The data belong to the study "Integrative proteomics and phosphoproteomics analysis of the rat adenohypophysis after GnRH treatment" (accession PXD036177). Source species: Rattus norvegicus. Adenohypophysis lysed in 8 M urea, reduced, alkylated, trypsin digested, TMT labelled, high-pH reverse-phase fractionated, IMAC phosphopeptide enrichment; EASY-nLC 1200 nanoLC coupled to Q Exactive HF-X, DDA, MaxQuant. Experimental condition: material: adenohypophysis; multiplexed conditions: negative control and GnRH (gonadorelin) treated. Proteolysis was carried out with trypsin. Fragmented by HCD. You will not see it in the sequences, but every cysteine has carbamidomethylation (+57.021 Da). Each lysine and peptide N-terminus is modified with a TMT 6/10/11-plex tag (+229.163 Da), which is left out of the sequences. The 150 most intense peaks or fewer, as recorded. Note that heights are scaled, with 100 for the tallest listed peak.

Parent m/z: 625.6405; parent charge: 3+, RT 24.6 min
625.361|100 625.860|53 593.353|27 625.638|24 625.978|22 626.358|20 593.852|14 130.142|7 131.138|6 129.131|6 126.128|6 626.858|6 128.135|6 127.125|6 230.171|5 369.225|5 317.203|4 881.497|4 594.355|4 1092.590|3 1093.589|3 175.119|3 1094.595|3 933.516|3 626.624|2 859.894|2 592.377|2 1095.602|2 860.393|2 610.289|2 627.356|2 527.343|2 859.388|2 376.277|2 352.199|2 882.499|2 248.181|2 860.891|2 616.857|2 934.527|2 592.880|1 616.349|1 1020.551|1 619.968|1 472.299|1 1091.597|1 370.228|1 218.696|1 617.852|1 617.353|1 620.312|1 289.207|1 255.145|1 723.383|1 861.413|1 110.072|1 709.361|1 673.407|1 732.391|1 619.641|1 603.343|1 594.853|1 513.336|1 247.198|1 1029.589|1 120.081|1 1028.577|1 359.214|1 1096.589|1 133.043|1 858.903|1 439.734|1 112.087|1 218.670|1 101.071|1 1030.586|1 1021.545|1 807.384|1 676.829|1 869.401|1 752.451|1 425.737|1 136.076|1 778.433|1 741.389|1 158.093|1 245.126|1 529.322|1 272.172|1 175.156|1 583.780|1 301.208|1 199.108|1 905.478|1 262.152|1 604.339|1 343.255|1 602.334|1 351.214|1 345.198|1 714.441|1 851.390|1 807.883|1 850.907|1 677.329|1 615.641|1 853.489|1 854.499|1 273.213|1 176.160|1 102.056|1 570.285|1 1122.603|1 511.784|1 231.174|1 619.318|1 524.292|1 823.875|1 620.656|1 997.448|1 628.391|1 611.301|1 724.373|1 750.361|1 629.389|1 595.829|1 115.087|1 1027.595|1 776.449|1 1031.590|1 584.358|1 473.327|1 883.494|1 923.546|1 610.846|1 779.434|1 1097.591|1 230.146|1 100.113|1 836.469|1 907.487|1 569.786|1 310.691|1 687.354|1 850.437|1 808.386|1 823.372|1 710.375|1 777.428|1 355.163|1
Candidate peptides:
1. SFREEQCVSFNSR [almost certain, 99%]
Chemical formula: C76[13C]4H124N23[15N]O26S; Bond coverage: 10 of 12; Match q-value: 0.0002; Protein: ADAMTS-like protein 2 (Adamtsl2, A6JTK4); Observed mass: 1873.900 Da; Order not fixed by the main ion series: F2-R3
Annotation: 101.071 is imm(Q) | 102.056 is imm(E) | 112.087 is imm(R-NH3) | 120.081 is imm(F) | 126.128 is tag reporter | 127.125 is tag reporter | 128.135 is tag reporter | 129.131 is tag reporter | 130.142 is tag reporter | 131.138 is tag reporter | 133.043 is imm(C(cam)) | 158.093 is y1-NH3+ | 175.119 is y1+ | 230.171 is intact tag | 231.174 is intact tag M+1 | 245.126 is y2-NH3+ | 262.152 is y2+ | 289.207 is a1+ | 310.691 is b3++ | 317.203 is b1+ | 439.734 is b5++ | 583.780 is b7++ | 592.377 is a3+ | 603.343 is b3-NH3+ | 610.289 is y5+ | 619.641 is prec-H2O+++ | 619.968 is prec-NH3+++ | 625.638 is prec+++ | 625.978 is prec+++ M+1 | 676.829 is b9++ | 677.329 is b9++ M+1 | 709.361 is y6+ | 732.391 is b4-NH3+ | 750.361 is b10++ | 807.384 is b11++ | 807.883 is b11++ M+1 | 808.386 is b11++ M+2 | 850.907 is b12++ | 851.390 is y7-H2O+ | 869.401 is y7+ | 997.448 is y8+